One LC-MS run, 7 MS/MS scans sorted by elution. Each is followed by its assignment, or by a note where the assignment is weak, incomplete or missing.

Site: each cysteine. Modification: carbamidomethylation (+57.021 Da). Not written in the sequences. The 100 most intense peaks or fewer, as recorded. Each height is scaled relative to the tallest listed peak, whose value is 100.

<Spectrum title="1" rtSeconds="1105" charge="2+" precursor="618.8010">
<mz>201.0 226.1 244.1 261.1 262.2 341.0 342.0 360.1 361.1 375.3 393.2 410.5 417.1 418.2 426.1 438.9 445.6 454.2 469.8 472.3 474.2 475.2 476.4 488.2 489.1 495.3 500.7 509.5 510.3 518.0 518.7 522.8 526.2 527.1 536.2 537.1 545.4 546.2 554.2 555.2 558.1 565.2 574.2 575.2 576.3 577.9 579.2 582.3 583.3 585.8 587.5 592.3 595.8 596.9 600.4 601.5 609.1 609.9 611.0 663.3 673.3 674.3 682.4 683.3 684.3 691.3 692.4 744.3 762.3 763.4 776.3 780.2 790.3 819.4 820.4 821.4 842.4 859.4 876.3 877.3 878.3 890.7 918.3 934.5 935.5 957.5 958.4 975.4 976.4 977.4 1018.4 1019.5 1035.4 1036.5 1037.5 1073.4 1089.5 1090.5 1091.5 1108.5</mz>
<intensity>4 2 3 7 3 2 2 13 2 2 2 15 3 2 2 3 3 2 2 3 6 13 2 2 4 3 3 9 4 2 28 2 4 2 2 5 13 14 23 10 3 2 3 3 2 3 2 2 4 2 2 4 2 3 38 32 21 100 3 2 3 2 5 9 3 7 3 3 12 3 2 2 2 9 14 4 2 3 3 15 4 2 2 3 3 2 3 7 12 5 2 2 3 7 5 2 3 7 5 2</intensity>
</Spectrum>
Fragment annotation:
ion	m/z
b2	201.0
y2-H2O	244.1
y7²⁺	410.5
y4	475.2
y4 13C	476.4
y9²⁺	518.7
a5	526.2
b5-H2O	536.2
y5	546.2
b5	554.2
b5 13C	555.2
precursor-H2O²⁺	609.9
b6-H2O	673.3
y6	683.3
y6 13C	684.3
b6	691.3
b6 13C	692.4
b7-H2O	744.3
b7	762.3
b7 13C	763.4
y7	820.4
y7 13C	821.4
b8-NH3	859.4
b8	876.3
y8	935.5
b9-NH3	958.4
b9	975.4
y9-NH3	1019.5
y9	1036.5
y9 13C	1037.5
b10	1090.5
b10 13C	1091.5
Proposed peptide: SITDHHANVN(+0.98)K (confidence 75%); alternatively SITDHHAN(+0.98)VNK (confidence 25%)
Protein match: Triacylglycerol esterase/lipase EstA (Alpha/beta hydrolase family) (HNR31_000822, A0A7V9Z4R9) | Species: Thermaerobacillus caldiproteolyticus

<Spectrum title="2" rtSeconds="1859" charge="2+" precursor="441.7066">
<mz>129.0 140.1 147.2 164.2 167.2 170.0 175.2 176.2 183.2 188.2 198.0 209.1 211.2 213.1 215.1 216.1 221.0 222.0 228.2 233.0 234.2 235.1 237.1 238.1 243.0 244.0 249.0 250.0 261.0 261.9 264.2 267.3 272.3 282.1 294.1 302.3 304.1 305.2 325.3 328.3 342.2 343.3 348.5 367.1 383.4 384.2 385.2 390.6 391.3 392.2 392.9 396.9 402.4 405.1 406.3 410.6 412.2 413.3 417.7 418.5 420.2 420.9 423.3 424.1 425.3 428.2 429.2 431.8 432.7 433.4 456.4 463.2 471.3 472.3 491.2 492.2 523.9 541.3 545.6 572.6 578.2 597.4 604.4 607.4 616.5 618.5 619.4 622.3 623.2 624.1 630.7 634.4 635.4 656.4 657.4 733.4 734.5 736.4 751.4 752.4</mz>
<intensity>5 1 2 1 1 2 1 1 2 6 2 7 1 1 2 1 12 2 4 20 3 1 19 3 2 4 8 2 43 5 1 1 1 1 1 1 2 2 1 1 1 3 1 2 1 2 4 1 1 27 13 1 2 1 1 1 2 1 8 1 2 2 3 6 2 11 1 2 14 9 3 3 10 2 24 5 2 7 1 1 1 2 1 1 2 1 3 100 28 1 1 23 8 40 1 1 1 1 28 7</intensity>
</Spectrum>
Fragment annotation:
ion	m/z
y1-H2O	129.0
a2	233.0
y5-H2O²⁺	237.1
b2-H2O	243.0
b2	261.0
y3	305.2
y4 or b3	392.2
precursor-H2O²⁺	432.7
a4	463.2
y5	491.2
y5 13C	492.2
y6	622.3
y6 13C	623.2
y7	751.4
y7 13C	752.4
Proposed peptide: MEMVSASK (confidence 99%)
Modifications: none | Intensity explained: 54% | Protein match: ATP synthase gamma chain (atpG, A0A7W0BZI4) | Species: Thermaerobacillus caldiproteolyticus

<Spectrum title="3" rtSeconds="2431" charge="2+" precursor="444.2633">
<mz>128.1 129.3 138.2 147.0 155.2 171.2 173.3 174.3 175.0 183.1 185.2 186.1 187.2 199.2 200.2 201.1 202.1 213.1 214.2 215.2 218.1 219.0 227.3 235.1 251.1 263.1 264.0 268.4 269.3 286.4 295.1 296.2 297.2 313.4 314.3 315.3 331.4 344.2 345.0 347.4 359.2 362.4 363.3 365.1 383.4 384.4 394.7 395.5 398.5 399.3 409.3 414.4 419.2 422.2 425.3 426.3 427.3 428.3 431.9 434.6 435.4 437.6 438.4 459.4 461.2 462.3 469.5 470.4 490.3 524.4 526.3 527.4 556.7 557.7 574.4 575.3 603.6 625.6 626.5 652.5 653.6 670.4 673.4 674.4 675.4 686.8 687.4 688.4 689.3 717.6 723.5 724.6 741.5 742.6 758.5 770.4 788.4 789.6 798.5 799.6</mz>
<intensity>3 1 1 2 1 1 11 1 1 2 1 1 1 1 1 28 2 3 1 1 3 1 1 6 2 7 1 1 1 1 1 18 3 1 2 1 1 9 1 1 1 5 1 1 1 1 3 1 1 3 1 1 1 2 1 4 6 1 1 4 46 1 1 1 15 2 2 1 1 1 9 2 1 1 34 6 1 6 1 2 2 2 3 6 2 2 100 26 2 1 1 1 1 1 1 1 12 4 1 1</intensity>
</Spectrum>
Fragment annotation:
ion	m/z
a2	173.3
b2-H2O	183.1
b2	201.1
y2	218.1
b3-H2O	296.2
b3	314.3
y6²⁺	344.2
a4	399.3
b4	427.3
b4 13C	428.3
precursor-H2O²⁺	435.4
y4	461.2
y4 13C	462.3
y5	574.4
y5 13C	575.3
y6	687.4
y6 13C	688.4
y7	788.4
y7 13C	789.6
Proposed peptide: VTIINEAK (confidence 99%)
Modifications: none | Intensity explained: 72% | Protein match: Aspartate--tRNA(Asp/Asn) ligase (aspS, A0A7V9Z3Y5) | Species: Thermaerobacillus caldiproteolyticus

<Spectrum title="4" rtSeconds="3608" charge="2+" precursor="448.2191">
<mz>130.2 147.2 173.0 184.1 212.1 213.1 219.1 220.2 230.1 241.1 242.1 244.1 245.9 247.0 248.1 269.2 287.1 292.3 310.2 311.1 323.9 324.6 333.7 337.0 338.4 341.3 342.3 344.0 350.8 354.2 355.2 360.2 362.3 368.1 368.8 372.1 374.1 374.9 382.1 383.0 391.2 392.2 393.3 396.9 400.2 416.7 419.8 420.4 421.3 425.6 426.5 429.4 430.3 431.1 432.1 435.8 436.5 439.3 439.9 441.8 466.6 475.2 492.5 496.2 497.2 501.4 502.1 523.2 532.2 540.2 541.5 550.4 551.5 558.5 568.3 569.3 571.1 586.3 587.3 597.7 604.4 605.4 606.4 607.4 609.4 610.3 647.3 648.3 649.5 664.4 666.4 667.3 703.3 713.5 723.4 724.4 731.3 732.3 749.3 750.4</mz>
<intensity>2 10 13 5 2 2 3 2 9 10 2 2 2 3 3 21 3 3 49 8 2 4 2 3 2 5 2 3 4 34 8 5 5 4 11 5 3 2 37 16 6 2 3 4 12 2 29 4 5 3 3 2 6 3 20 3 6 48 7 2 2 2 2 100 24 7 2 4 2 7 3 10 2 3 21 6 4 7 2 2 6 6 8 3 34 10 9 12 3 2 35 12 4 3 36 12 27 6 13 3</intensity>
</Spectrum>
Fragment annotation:
ion	m/z
y1-NH3	130.2
y1	147.2
b2	173.0
b3-H2O	212.1
b3-NH3	213.1
b3	230.1
b4-H2O	269.2
b4	287.1
y2	310.2
b5-H2O	382.1
b5	400.2
y7²⁺	419.8
precursor-H2O²⁺	439.3
y3	496.2
y3 13C	497.2
b6-H2O	568.3
b6	586.3
b6 13C	587.3
y4	609.4
y4 13C	610.3
y5-H2O	648.3
y5-H2O 13C	649.5
y5	666.4
y5 13C	667.3
y6	723.4
y6 13C	724.4
b7-H2O	731.3
b7	749.3
b7 13C	750.4
Proposed peptide: GN(+0.98)GGLWYK (confidence 99%)
Modifications: deamidation on N2 | Intensity explained: 63% | Protein match: Catechol 2,3-dioxygenase-like lactoylglutathione lyase family enzyme (HNR31_001894, A0A7W0BY06) | Species: Thermaerobacillus caldiproteolyticus

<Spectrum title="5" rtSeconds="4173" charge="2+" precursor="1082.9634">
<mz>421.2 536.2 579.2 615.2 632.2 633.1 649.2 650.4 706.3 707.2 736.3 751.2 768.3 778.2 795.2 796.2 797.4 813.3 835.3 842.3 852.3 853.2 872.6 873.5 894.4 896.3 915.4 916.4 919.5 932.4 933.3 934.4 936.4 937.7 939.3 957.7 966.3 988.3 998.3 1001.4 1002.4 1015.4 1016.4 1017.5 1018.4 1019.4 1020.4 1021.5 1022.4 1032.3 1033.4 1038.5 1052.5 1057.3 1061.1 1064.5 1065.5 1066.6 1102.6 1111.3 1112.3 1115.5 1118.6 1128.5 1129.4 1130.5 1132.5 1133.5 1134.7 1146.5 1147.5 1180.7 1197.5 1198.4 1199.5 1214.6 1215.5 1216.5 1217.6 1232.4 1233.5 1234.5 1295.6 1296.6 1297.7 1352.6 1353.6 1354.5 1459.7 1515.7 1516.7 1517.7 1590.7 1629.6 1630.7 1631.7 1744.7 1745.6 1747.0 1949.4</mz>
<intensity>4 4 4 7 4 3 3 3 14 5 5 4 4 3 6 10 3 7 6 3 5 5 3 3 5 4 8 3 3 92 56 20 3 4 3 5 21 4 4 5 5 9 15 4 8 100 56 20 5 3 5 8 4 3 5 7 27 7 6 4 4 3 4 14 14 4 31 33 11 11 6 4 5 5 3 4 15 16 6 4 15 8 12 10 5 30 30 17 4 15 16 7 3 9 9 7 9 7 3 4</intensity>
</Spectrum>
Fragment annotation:
ion	m/z
b4	421.2
b5	536.2
b6-H2O	632.2
y6	706.3
y6 13C	707.2
b7-H2O	795.2
b7-NH3	796.2
b7	813.3
y7	835.3
a8	842.3
b8-H2O	852.3
y8-NH3	915.4
y8-NH3 13C	916.4
y8	932.4
y8 13C	933.3
y17²⁺	966.3
b9-H2O	1015.4
b9-NH3	1016.4
b9-NH3 13C	1017.5
y9	1019.4
y9 13C	1020.4
b9	1033.4
y10-NH3	1115.5
b10-H2O	1128.5
b10-NH3	1129.4
b10-NH3 13C	1130.5
y10	1132.5
b10	1146.5
b10 13C	1147.5
b11-H2O	1215.5
b11-NH3	1216.5
b11-NH3 13C	1217.6
b11	1233.5
b11 13C	1234.5
y11	1295.6
y11 13C	1296.6
y12	1352.6
y12 13C	1353.6
b13	1459.7
y13	1515.7
y13 13C	1516.7
b14	1590.7
y14	1629.6
y14 13C	1630.7
y15	1744.7
y15 13C	1745.6
Proposed peptide: YAGEN(+0.98)NYGYLSPEMENNAK (confidence 65%); alternatively YAGENN(+0.98)YGYLSPEMENNAK (confidence 30%)
Protein match: serine-type D-Ala-D-Ala carboxypeptidase (HNR31_003774, A0A7V9ZA98) | Species: Thermaerobacillus caldiproteolyticus

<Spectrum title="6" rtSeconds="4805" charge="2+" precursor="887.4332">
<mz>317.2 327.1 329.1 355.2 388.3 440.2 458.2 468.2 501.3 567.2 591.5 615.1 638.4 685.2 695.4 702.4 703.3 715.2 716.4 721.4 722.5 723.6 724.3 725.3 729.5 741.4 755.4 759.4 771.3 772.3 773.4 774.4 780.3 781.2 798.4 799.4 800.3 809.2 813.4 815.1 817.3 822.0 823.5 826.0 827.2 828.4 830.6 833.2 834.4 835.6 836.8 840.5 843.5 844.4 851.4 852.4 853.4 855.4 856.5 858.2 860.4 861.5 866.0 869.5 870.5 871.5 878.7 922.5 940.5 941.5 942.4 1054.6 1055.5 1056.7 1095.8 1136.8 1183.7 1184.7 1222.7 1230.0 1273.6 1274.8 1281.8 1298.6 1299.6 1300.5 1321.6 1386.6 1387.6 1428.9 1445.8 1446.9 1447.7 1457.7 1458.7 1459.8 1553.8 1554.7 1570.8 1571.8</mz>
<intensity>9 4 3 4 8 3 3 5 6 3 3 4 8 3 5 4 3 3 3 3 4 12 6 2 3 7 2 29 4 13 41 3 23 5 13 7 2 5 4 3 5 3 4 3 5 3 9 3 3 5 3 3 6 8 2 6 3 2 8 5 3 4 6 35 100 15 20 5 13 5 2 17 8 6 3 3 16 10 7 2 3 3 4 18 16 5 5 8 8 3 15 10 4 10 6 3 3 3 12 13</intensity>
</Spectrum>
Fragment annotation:
ion	m/z
y3	317.2
b3	329.1
y4	388.3
b4-H2O	458.2
y6	638.4
b6-H2O	702.4
y13²⁺	723.6
y14²⁺ or y7-H2O	780.3
y7	798.4
y7 13C	799.4
b7-NH3	817.3
y15²⁺	830.6
b7	834.4
y8	869.5
precursor-H2O²⁺	878.7
y9-H2O	922.5
y9	940.5
y9 13C	941.5
y10	1054.6
y10 13C	1055.5
y11	1183.7
y11 13C	1184.7
b11	1273.6
b11 13C	1274.8
y12	1298.6
y12 13C	1299.6
b12	1386.6
b12 13C	1387.6
y13	1445.8
y13 13C	1446.9
b13	1457.7
b13 13C	1458.7
b14	1570.8
b14 13C	1571.8
Proposed peptide: NTLFDENAACHLALGK (confidence 99%)
Modifications: only the fixed ones | Intensity explained: 45% | Protein match: Aminopeptidase (HNR31_001884, A0A7W0C037) | Species: Thermaerobacillus caldiproteolyticus

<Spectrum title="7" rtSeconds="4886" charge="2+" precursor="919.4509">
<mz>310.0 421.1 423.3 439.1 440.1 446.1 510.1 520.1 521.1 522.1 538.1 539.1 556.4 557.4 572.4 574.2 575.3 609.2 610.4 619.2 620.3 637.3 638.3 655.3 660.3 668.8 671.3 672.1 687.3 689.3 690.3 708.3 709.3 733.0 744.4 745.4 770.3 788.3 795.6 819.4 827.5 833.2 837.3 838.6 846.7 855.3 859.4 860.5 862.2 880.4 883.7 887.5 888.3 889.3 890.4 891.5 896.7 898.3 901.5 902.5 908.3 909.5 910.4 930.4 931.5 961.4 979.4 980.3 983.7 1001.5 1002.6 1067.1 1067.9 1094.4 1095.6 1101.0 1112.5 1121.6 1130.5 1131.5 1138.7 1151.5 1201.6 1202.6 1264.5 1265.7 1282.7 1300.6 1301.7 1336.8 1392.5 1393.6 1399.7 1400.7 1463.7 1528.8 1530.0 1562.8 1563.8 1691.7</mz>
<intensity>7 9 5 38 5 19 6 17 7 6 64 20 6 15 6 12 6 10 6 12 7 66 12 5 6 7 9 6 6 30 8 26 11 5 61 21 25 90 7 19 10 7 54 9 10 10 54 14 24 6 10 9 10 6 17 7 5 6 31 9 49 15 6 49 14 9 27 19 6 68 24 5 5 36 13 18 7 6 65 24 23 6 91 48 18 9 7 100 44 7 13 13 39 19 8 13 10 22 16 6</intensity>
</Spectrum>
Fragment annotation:
ion	m/z
b3	310.0
b4-H2O	421.1
b4	439.1
b4 13C	440.1
y4	446.1
a5	510.1
b5-H2O	520.1
b5	538.1
b5 13C	539.1
y5-H2O	556.4
y5	574.2
y5 13C	575.3
a6	609.2
b6-H2O	619.2
b6	637.3
b6 13C	638.3
y6	687.3
b7	708.3
b7 13C	709.3
y7	744.4
y7 13C	745.4
b8-H2O	819.4
b8	837.3
y8	859.4
y8 13C	860.5
y17²⁺	862.2
a9	880.4
b9-H2O	890.4
b9	908.3
b9 13C	909.5
y9	930.4
y9 13C	931.5
b10-H2O	961.4
b10	979.4
b10 13C	980.3
y10	1001.5
y10 13C	1002.6
b11	1094.4
b11 13C	1095.6
y11-H2O	1112.5
y11	1130.5
y11 13C	1131.5
b12	1151.5
y12	1201.6
y12 13C	1202.6
b13	1264.5
b13 13C	1265.7
y13-H2O	1282.7
y13	1300.6
y13 13C	1301.7
b14	1392.5
b14 13C	1393.6
y14	1399.7
y14 13C	1400.7
b15	1463.7
y15	1528.8
y15 13C	1530.0
b16	1562.8
b16 13C	1563.8
b17	1691.7
Proposed peptide: N(+0.98)GHEVVAEAADGLQAVEK (confidence 98%)
Modifications: deamidation on N1 | Intensity explained: 77% | Protein match: Two-component system chemotaxis response regulator CheY (HNR31_000752, A0A7V9Z4P0) | Species: Thermaerobacillus caldiproteolyticus

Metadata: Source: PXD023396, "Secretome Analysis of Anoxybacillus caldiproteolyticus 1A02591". Sample source (organism): Thermaerobacillus caldiproteolyticus. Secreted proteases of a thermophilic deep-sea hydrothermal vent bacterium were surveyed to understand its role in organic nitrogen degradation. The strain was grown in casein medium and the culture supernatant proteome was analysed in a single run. Culture supernatant after 12 h at 55°C in casein medium; proteins precipitated with TCA/acetone, denatured in guanidine-HCl, reduced, alkylated, trypsin digested, ZipTip C18 desalted; LC-MS/MS on LTQ Orbitrap Elite. Recorded for this sample: strain: 1A02591; material: culture supernatant (secretome); medium: casein medium (0.3% casein, 0.2% yeast extract, artificial seawater, pH 7.5); time: 12 h growth at 55°C; extract: TCA/acetone precipitated proteins, trypsin digest; genome: JAEILW000000000. Proteins were proteolysed with trypsin. For these measurements the instrument was LTQ Orbitrap Elite and fragmentation was done by CID. The fragment scans are low resolution (about ±0.5 m/z).